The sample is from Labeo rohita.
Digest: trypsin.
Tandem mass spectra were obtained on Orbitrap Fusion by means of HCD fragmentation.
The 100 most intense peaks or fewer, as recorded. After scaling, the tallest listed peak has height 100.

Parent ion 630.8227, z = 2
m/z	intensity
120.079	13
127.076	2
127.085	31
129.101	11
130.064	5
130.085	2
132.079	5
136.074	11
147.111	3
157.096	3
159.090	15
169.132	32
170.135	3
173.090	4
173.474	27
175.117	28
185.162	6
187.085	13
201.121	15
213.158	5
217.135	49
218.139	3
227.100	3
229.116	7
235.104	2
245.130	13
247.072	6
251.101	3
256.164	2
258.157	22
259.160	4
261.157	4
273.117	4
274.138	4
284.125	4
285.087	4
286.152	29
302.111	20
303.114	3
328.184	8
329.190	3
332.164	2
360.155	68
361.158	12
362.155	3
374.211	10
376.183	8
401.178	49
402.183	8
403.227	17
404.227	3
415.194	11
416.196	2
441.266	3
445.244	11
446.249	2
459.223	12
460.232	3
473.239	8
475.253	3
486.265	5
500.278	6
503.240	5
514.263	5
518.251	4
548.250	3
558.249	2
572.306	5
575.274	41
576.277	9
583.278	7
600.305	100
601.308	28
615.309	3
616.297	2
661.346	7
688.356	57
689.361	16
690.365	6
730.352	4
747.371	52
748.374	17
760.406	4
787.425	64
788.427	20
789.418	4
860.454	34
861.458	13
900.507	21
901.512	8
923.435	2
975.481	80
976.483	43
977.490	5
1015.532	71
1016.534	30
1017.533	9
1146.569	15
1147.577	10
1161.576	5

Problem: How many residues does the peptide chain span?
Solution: The peptide is 10 residues long.

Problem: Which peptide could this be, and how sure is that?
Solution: VWDLFPEAQR (99%)

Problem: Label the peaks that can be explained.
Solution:
175.117 y(1)
374.211 y(3)
600.305 y(5)
747.371 y(6)
860.454 y(7)
975.481 y(8)
286.152 b(2)
401.178 b(3)
514.263 b(4)
583.278 y(5)-NH3
730.352 y(6)-NH3
258.157 a(2)
486.265 a(4)
376.183 DLF internal
415.194 WDL internal
120.079 Imm-F
159.090 Imm-W
259.160 a(2) isotope
402.183 b(3) isotope
416.196 WDL internal isotope
601.308 y(5) isotope
748.374 y(6) isotope
861.458 y(7) isotope
976.483 y(8) isotope
977.490 y(8) 2nd isotope
Looks chimeric with: IMDIVIGDIDR [z=2] - b(2) 245.130, b(3) 360.155, y(3) 403.227, b(4) 473.239, y(4) 518.251, b(5) 572.306, y(5) 575.274, y(6) 688.356, y(7) 787.425, y(8) 900.507, y(9) 1015.532, y(10) 1146.569